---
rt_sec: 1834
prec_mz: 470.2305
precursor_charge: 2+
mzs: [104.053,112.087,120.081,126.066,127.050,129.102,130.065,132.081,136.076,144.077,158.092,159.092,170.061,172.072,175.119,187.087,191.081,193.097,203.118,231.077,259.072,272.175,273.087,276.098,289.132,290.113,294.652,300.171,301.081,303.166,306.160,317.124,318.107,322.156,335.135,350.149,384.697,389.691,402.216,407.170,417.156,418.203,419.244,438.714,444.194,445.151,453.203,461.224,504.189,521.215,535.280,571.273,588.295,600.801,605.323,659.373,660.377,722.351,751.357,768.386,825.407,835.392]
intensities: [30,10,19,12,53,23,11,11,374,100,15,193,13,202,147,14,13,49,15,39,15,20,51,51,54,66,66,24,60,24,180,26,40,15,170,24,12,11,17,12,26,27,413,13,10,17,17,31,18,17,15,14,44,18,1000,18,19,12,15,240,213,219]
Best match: NGYWLMR
Estimated confidence: leaning, 65%
Could also be: NGYWIMR, doubtful, 30%
Peak identities (top candidate): 175.119 (y1) | 306.160 (y2) | 419.244 (y3) | 605.323 (y4) | 303.166 (y4++) | 768.386 (y5) | 384.697 (y5++) | 825.407 (y6) | 172.072 (b2) | 335.135 (b3) | 521.215 (b4) | 158.092 (y1-NH3) | 289.132 (y2-NH3) | 402.216 (y3-NH3) | 588.295 (y4-NH3) | 294.652 (y4-NH3++) | 751.357 (y5-NH3) | 317.124 (b3-H2O) | 318.107 (b3-NH3) | 504.189 (b4-NH3) | 144.077 (a2) | 461.224 (parent-H2O++) | 272.175 (internal WL-CO) | 300.171 (internal WL) | 322.156 (internal YW-CO) | 350.149 (internal YW) | 407.170 (internal GYW) | 104.053 (Imm-M) | 112.087 (Imm-R-NH3) | 136.076 (Imm-Y) | 159.092 (Imm-W)

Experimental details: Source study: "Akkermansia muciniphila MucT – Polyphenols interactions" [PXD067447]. Source species: Akkermansia muciniphila ATCC BAA-835. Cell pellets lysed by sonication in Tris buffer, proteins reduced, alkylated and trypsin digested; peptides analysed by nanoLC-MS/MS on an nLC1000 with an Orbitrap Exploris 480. Sample conditions: strain: MucT (ATCC BAA-835); material: cells; medium: basal medium; treatment: vehicle control; time: 12 h. The proteins were cleaved with trypsin. Instrument and fragmentation method: Orbitrap Exploris 480, HCD.